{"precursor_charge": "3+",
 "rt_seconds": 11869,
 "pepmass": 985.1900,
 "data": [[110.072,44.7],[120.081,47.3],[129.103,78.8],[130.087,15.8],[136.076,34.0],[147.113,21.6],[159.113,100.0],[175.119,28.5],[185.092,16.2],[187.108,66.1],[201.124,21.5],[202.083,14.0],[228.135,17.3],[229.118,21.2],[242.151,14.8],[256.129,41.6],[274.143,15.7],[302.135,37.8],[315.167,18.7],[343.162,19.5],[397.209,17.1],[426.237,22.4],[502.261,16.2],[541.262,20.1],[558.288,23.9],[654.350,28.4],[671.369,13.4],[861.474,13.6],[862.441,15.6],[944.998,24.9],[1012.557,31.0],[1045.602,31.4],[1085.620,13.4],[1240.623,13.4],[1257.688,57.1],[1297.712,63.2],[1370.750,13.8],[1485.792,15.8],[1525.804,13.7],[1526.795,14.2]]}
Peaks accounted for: 159.11: a2, 129.10: y1-H2O, 187.11: b2, 1257.69: y11, 256.13: b3-H2O, 302.14: internal SVD, 1045.60: y9, 1012.56: y18^2, 654.35: internal PSLQID, 426.24: internal PSLQ, 147.11: y1, 343.16: internal DLN, 397.21: internal IPDA, 130.09: y1-NH3, 1485.79: y13, 274.14: b3, 1370.75: y12, 861.47: y7
Candidate peptides:
#1 SVSVDLNVDPSLQIDIPDALSERDKVK picked at isotope +1, highly likely, 90%
Formula: C127H214N34O46
Neutral mass: 2952.548 Da (M+1 peak)
Residues the ladder does not order: S1-V2, V4-D9, P10-I14, P17-D18, A19-L20, S21-V26

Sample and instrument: organism=Homo sapiens. Experimental condition: material: peripheral blood mononuclear cells; treatment: inflammatory stimulation; extract: cytoplasmic protein fraction; method: Q Exactive, shotgun LC-MS/MS. The digesting enzyme was trypsin. Fragmentation technique: HCD.